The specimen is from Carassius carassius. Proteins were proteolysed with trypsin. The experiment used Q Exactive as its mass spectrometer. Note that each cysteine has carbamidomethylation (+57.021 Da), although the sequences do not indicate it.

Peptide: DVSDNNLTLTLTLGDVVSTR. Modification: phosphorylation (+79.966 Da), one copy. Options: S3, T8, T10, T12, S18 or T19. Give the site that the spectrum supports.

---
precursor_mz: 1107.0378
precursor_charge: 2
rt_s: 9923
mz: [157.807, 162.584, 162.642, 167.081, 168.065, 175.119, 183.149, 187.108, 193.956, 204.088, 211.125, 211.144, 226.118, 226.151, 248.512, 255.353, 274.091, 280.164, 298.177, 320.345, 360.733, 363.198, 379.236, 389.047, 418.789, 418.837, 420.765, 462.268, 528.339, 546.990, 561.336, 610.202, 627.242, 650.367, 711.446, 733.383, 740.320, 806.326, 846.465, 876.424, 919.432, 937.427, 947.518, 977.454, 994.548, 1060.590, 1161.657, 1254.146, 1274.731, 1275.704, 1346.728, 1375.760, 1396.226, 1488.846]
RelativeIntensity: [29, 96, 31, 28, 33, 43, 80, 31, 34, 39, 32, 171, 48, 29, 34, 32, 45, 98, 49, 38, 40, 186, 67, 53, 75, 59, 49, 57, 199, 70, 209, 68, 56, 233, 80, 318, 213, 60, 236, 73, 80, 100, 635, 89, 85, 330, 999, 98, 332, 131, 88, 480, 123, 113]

The fragment evidence, y13+ at 1375.760 and y14+ at 1488.846, agrees with S3 but not with T8. It is S3, and not T10, that fits y11+ at 1161.657, y12+ at 1274.731 and y13+ at 1375.760. y9+ at 947.518, y11+ at 1161.657 and y13+ at 1375.760 can be matched with the modification on S3, but not with it on T12. The peptide is DVS(+79.97)DNNLTLTLTLGDVVSTR; the site is S3.

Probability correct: 99%
Marked peaks:
175.12,y1+
363.20,y3+
462.27,y4+
561.34,y5+
733.38,y7+
846.47,y8+
947.52,y9+
1060.59,y10+
1161.66,y11+
1274.73,y12+
1375.76,y13+
1488.85,y14+
627.24,b6-H3PO4+
740.32,b7-H3PO4+
187.11,a2+